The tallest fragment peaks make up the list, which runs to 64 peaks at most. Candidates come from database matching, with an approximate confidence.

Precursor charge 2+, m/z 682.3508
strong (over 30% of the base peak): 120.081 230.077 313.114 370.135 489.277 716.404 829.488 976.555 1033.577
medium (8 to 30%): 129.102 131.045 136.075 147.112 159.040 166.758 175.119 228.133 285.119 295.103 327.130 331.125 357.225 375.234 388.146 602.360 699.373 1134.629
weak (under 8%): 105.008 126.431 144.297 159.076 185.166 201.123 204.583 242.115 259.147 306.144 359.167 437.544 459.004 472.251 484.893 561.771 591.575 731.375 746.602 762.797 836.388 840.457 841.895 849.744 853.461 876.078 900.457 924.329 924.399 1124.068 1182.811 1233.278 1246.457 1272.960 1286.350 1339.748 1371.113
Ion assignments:
Imm-F 120.081
a1 131.045
b1 159.040
int(TG) 159.076
y1 175.119
int(SL) 201.123
int(IN) 228.133
b2 230.077
int(TGF) 306.144
b3-H2O 313.114
b3 331.125
y3-H2O 357.225
b4-H2O 370.135
y3 375.234
b4 388.146
y4-NH3 472.251
y4 489.277
y5 602.360
y6-NH3 699.373
y6 716.404
y7 829.488
y8 976.555
y9 1033.577
y10 1134.629
Best hit: [+43.0058]-DATGFININSLR (confident)
Calculated mass: 1362.6892 Da | Cleavages seen: 10 of 11 | Species: Homo sapiens

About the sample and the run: Species of origin: Homo sapiens. Recorded for this sample: clinical group: histologically normal; time: adult; material: liver; extract: basic reversed-phase peptide fractionation; method: basic reversed-phase fractionation, LTQ Orbitrap Velos; fraction: 20. Peptide fragmentation: HCD.